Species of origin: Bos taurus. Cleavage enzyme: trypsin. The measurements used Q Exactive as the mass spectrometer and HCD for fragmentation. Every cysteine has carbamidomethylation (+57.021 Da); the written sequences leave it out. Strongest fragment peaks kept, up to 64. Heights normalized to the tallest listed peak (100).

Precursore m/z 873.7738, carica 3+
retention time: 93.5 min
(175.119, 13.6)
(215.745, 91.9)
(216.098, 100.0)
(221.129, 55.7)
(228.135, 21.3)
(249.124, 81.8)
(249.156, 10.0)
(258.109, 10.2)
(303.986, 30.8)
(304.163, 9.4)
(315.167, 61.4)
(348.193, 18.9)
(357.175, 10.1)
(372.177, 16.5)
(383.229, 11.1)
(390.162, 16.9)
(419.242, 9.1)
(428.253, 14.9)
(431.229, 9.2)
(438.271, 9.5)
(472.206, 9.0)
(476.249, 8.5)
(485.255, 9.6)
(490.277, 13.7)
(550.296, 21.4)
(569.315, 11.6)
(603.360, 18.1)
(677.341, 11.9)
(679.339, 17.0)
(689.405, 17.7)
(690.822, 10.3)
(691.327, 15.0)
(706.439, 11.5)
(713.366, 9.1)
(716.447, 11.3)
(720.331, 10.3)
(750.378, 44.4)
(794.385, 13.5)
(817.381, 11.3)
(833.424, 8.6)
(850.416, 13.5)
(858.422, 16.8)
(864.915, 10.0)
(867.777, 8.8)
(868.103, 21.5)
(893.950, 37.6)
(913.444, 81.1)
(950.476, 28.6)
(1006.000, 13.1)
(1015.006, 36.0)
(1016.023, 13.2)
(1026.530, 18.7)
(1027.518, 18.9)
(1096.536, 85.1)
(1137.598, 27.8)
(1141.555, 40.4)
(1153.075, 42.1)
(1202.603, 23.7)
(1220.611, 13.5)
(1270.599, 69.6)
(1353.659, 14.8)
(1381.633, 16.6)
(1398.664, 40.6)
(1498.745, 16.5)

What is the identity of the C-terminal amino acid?
Lysine, symbol K.

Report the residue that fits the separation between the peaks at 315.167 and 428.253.
Measured gap 113.086 versus residue mass 113.084: a match to leucine or isoleucine (L/I).

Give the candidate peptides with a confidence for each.
TNVLYELAQYASEPTEHEQLRK
Estimated confidence: 0.99

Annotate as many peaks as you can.
b(2) = 216.098, b(3) = 315.167, b(4) = 428.253, y(9)++ = 569.315, y(11)++ = 677.341, y(13)++ = 794.385, b(7) = 833.424, y(14)++ = 858.422, p-H2O+++ = 867.777, p-NH3+++ = 868.103, y(15)++ = 893.950, y(16)++ = 950.476, y(17)-H2O++ = 1006.000, y(17)++ = 1015.006, y(18)++ = 1096.536, y(9) = 1137.598, y(19)++ = 1153.075, y(20)++ = 1202.603, b(12) = 1353.659
Likely also present: TFVQEDIYAEFVER [z=2] - y(1) = 175.119, b(2) = 249.124, y(2) = 304.163, b(3) = 348.193, b(4) = 476.249, y(4) = 550.296, y(5) = 679.339, y(6) = 750.378, y(7) = 913.444, y(8) = 1026.530, y(9) = 1141.555, y(10) = 1270.599